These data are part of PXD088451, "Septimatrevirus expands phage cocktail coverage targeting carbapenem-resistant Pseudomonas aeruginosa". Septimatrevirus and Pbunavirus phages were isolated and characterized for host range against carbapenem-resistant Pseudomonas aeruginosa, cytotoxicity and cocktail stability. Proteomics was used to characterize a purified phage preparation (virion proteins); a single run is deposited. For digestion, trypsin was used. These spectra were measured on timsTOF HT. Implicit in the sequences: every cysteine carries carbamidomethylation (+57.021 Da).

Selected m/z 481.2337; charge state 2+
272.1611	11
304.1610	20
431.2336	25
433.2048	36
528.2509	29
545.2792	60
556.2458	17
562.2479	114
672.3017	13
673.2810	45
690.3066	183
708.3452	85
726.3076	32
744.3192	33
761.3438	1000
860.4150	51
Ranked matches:
#1 TVAQEEER, confident, 99%
Monoisotopic mass: 960.4512 Da | Mass error: +1.7 ppm | Bond coverage: 6 of 7 | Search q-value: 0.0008 | Order not shown by the fragments: E7-R8
Interpreted peaks: 304.1610 = y2; 433.2048 = y3; 562.2479 = y4; 690.3066 = y5; 761.3438 = y6; 860.4150 = y7; 272.1611 = b3; 672.3017 = y5-H2O; 673.2810 = y5-NH3; 744.3192 = y6-NH3